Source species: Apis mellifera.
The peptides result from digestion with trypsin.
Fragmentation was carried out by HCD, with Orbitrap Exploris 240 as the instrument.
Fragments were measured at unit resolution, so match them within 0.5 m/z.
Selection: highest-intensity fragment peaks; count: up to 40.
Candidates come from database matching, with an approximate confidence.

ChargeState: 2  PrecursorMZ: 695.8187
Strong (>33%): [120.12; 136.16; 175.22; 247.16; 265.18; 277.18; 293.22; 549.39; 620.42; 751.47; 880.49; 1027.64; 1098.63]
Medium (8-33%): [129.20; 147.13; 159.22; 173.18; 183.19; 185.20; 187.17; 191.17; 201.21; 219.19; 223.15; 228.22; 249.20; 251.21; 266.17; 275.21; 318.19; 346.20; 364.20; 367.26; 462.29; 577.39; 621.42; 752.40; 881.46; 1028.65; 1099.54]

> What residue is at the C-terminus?
Residue: arginine (R).

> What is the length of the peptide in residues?
It contains 12 residues.

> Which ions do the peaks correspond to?
* 120.12 = imm. F
* 136.16 = imm. Y
* 175.22 = y1
* 265.18 = a2
* 275.21 = b2-H2O
* 293.22 = b2
* 346.20 = b3-H2O
* 364.20 = b3
* 367.26 = y7-H2O^2
* 462.29 = y4
* 549.39 = y5
* 620.42 = y6
* 621.42 = y6 iso1
* 751.47 = y7
* 752.40 = y7 iso1
* 880.49 = y8
* 881.46 = y8 iso1
* 1027.64 = y9
* 1028.65 = y9 iso1
* 1098.63 = y10

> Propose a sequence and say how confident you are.
* EYAFEMASSTVR | secure

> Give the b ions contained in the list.
b2 and b3.

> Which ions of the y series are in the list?
y1, y4, y5, y6, y7, y8, y9 and y10.